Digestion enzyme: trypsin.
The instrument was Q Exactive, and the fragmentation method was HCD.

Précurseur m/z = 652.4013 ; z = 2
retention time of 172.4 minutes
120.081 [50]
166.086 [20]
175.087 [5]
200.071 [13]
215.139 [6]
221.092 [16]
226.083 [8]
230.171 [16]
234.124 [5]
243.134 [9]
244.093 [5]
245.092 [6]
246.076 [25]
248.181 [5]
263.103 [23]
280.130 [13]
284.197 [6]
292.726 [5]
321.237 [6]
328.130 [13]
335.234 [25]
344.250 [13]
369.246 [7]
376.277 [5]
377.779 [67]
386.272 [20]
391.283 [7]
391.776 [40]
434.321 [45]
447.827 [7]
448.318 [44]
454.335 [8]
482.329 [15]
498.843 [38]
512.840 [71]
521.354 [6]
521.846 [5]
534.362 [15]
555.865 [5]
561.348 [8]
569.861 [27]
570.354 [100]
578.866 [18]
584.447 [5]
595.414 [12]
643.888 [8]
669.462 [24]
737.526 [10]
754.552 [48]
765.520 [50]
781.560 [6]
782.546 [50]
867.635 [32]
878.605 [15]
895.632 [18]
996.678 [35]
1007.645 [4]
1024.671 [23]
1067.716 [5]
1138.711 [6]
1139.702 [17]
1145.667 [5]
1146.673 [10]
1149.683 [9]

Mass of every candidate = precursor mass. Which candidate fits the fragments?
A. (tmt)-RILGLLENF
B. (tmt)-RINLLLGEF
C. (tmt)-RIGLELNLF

Final answer: A, (tmt)-RILGLLENF. Matched b and y ions per candidate: 13 for A, 4 for B and 6 for C.

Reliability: very high
Assignments: {"512.84": "b7(2+)", "765.52": "b5-NH3", "120.08": "imm F", "782.55": "b5", "754.55": "a5", "448.32": "b6(2+)", "391.78": "b5(2+)", "996.68": "a7", "867.64": "a6", "569.86": "b8(2+)", "335.23": "b4(2+)", "669.46": "b4", "1024.67": "b7", "263.10": "y2-NH3", "386.27": "b1", "166.09": "y1", "895.63": "b6", "230.17": "whole tag", "482.33": "b2-NH3", "878.61": "b6-NH3", "280.13": "y2", "595.41": "b3-NH3", "243.13": "int LE", "226.08": "int EN-H2O", "561.35": "b8-NH3(2+)", "643.89": "p-NH3(2+)", "1138.71": "b8", "215.14": "int LE-CO", "284.20": "int ILG", "244.09": "int EN", "584.45": "a3", "1007.65": "b7-NH3"}